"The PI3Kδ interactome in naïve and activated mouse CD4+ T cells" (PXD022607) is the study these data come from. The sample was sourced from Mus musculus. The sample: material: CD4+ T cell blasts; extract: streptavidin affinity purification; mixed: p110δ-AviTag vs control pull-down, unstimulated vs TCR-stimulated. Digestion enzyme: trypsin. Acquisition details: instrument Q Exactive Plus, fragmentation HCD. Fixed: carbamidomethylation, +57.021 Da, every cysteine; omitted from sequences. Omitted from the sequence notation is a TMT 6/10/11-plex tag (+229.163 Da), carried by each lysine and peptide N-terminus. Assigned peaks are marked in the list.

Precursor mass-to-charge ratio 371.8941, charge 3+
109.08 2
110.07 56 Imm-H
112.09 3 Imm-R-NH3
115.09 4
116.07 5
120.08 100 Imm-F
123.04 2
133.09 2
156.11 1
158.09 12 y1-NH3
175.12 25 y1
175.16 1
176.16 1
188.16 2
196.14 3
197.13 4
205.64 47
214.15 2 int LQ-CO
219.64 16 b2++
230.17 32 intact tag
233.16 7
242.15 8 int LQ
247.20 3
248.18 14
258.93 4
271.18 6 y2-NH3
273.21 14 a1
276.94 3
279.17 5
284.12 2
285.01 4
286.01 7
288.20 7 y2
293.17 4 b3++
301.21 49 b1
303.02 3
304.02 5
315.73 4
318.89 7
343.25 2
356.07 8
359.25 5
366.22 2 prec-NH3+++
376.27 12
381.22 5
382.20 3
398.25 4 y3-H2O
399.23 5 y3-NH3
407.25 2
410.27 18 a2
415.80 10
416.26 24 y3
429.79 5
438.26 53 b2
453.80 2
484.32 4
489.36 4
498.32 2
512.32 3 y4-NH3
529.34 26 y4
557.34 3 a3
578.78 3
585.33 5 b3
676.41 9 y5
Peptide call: AHFLQLR
Est. probability: 0.99
Alternative assignments: none
Chemical formula: C49[13C]4H85N14[15N]O11
Matched intensity: 70%
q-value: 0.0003
Protein's organism: Mus musculus
Order taken from the database: none